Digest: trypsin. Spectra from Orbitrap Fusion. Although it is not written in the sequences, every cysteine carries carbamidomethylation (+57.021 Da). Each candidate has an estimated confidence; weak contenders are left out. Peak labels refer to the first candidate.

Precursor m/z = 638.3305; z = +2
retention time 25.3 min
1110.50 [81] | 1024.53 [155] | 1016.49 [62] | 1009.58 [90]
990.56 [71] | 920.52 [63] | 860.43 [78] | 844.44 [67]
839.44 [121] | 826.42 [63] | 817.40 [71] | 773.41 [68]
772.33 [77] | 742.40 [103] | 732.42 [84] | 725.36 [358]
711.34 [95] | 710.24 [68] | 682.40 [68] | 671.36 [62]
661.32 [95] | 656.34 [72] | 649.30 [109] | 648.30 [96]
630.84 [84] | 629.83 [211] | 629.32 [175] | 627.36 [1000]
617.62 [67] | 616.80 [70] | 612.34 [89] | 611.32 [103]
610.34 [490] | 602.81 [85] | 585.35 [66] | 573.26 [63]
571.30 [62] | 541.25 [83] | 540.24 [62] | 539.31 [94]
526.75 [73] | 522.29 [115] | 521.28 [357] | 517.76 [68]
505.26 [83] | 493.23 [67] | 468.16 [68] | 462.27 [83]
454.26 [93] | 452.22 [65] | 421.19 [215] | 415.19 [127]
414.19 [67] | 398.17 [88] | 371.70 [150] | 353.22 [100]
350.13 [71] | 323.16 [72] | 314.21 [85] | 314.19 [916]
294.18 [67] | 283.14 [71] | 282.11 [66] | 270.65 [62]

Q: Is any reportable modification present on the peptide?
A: No.

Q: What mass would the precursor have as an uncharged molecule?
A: First m/z − 1.00728, then × 2: 1274.646 Da.

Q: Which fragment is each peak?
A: y5 at 627.36; y5(2+) at 314.19; y6 at 742.40; y6(2+) at 371.70; y8(2+) at 521.28; y9(2+) at 602.81; b3 at 421.19; b5 at 649.30; b7 at 817.40; y5-NH3 at 610.34; y6-NH3 at 725.36; y8-NH3 at 1024.53; precursor-H2O(2+) at 629.32; precursor-NH3(2+) at 629.83; int WLD at 415.19

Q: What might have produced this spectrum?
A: AYWLDPAQRR
Confidence in the match: 0.99

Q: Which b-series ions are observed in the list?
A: b3, b5 and b7.